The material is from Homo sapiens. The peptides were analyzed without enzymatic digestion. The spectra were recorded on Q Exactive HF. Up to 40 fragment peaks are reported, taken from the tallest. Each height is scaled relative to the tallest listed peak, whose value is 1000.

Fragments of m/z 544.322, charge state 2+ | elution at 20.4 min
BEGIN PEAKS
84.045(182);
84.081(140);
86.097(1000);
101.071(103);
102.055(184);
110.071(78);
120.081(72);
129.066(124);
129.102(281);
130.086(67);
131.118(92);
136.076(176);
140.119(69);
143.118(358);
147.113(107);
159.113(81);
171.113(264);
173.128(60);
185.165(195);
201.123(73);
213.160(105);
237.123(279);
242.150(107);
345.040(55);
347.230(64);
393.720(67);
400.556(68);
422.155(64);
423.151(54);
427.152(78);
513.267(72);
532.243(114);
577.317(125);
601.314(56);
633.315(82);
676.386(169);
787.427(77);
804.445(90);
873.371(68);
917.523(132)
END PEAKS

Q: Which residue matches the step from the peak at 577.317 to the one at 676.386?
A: Here the gap is 99.069, a match for valine (V) with its residue mass of 99.068.

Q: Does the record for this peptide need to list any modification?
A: Nope.

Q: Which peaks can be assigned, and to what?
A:
147.113	y1 +K
347.230	y3 +TV
577.317	y5 +TE
676.386	y6 +V
804.445	y7 +Q
917.523	y8 +L
171.113	b2 +AV
129.102	y1-H2O
130.086	y1-NH3
787.427	y7-NH3
393.720	y7-H2O^2
143.118	a2
173.128	internal VT-CO
185.165	internal VL-CO
201.123	internal VT
213.160	internal VL
242.150	internal LQ
84.045	immonium E-H2O
84.081	immonium K-NH3
86.097	immonium L/I
101.071	immonium Q
102.055	immonium E

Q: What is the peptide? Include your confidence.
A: AVLQVTETVK
Probability correct: 99%
Alternative assignments: none close

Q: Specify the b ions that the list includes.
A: b2.

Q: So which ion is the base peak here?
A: The ion immonium L/I accounts for m/z 86.097: the immonium ion of leucine or isoleucine.

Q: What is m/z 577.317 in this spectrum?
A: The peak at m/z 577.317 belongs to y5, i.e. the last 5 residues (TETVK), charge 1+.

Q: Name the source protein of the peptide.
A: Nuclear pore complex protein Nup214 (NUP214, P35658), residues 175 to 184.